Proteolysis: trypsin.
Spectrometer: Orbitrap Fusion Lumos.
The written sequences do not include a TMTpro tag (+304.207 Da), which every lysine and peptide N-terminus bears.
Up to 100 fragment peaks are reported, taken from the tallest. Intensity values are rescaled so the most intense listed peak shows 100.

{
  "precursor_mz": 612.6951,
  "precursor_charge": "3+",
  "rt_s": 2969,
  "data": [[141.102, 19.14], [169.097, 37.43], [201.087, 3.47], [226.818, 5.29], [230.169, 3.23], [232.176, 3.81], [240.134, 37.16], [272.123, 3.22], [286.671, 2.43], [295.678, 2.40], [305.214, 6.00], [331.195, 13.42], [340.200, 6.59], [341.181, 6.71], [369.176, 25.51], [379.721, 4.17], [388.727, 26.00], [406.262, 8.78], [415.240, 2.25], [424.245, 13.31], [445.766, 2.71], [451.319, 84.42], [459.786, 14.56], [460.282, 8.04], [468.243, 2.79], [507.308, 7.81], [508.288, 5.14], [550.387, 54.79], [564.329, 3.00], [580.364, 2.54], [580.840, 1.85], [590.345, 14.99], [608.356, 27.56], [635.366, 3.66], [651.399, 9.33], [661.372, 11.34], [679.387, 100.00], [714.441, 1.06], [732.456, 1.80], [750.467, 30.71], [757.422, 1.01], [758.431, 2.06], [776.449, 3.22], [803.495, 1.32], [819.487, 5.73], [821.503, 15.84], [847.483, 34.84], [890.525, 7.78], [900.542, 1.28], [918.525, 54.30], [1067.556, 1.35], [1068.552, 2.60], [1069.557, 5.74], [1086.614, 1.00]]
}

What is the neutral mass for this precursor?
Applying (m/z − 1.00728) × 3 yields 1835.063 Da.

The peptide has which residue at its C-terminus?
That is lysine (K).

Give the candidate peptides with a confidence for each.
TTTAPAAPAAEVK (confidence 0.99)

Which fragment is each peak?
- 679.39: b4
- 451.32: y1
- 550.39: y2
- 918.53: b7
- 169.10: int. AP
- 240.13: int. APA
- 847.48: b6
- 750.47: y4
- 608.36: b3
- 369.18: int. PAAE
- 141.10: int. AP-CO
- 821.50: y5
- 590.35: b3-H2O
- 459.79: y6++
- 651.40: a4
- 406.26: b1
- 507.31: b2
- 890.53: a7
- 341.18: int. TAPA
- 305.21: intact tag
- 819.49: a6
- 201.09: int. AE
- 272.12: int. AAE
- 776.45: b5
- 468.24: int. PAAEV
- 580.36: a3
- 758.43: b5-H2O
- 732.46: y4-H2O
- 803.50: y5-H2O
- 900.54: y6-H2O
- 1086.61: b9

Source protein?
Uncharacterized protein (Bd2577, Q6MK36), residues 28 to 40.

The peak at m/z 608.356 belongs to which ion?
m/z 608.356 corresponds to b3, i.e. the first 3 residues (TTT), charge 1+.

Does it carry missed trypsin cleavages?
No site was missed.

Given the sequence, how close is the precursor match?
The calculated m/z comes out at 612.6956, for an error of -0.8 ppm.